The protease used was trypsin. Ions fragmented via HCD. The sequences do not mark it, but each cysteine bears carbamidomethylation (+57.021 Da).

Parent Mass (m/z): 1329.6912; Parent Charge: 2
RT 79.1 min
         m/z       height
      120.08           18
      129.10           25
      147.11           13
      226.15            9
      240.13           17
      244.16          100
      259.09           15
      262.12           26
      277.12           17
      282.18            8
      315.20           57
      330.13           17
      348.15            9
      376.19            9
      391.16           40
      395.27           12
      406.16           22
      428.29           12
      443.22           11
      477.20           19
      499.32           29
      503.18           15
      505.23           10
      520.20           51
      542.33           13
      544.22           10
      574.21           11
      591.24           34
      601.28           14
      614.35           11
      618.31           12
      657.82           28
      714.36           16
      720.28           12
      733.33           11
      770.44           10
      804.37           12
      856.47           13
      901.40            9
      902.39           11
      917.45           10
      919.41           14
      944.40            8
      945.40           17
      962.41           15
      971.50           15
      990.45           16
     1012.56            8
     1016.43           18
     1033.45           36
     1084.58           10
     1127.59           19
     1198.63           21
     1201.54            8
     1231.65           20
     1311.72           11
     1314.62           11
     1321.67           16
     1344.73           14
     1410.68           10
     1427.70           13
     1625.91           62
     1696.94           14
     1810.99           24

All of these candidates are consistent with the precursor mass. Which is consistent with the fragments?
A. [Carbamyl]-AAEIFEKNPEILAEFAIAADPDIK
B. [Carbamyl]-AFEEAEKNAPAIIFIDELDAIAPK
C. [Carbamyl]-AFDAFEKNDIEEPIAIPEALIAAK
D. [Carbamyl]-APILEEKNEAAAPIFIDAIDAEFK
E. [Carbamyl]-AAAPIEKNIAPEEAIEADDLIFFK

Chosen: B ([Carbamyl]-AFEEAEKNAPAIIFIDELDAIAPK).

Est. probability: 99%
Fragment annotation:
120.08 Imm-F
129.10 y1-H2O
147.11 y1
226.15 y2-H2O
240.13 APA internal
244.16 y2
259.09 EE internal
262.12 b2
277.12 FE internal
282.18 PAI internal
315.20 y3
330.13 EEA internal
376.19 FID internal
391.16 b3
395.27 PAII internal
406.16 FEE internal
428.29 y4
443.22 AEKN internal
477.20 FEEA internal
499.32 y5
505.23 FIDE internal
520.20 b4
542.33 PAIIF internal
591.24 b5
614.35 y6
657.82 b12++
714.36 b13++
720.28 b6
856.47 y8
944.40 b8-H2O
945.40 b8-NH3
962.41 b8
971.50 y9
1016.43 b9-NH3
1033.45 b9
1084.58 y10
1201.54 b11
1231.65 y11
1314.62 b12
1344.73 y12
1410.68 b13-NH3
1427.70 b13
1625.91 y15
1696.94 y16
1810.99 y17